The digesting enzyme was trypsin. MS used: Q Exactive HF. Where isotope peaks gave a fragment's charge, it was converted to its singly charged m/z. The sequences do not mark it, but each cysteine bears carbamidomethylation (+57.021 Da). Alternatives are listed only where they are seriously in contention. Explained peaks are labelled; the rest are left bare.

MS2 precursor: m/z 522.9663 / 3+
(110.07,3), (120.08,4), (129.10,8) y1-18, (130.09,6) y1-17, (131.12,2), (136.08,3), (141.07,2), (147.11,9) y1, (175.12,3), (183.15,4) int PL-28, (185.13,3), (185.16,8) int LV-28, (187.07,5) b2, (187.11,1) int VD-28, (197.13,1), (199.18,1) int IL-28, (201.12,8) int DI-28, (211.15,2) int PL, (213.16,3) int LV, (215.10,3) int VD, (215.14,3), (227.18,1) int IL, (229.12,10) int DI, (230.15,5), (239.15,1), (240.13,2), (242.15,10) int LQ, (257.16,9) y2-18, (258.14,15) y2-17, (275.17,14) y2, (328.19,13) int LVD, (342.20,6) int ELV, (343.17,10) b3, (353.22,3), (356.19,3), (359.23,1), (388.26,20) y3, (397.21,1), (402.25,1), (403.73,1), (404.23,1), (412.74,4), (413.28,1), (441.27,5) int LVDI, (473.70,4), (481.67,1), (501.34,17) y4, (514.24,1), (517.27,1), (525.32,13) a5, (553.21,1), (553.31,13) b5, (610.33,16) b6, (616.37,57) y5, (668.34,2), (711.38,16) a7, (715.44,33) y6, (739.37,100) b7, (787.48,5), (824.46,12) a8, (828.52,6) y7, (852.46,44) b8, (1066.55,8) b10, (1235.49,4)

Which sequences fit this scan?
#1 ADRPLGELVDILQK | almost certain

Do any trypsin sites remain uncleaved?
Missed cleavages: none.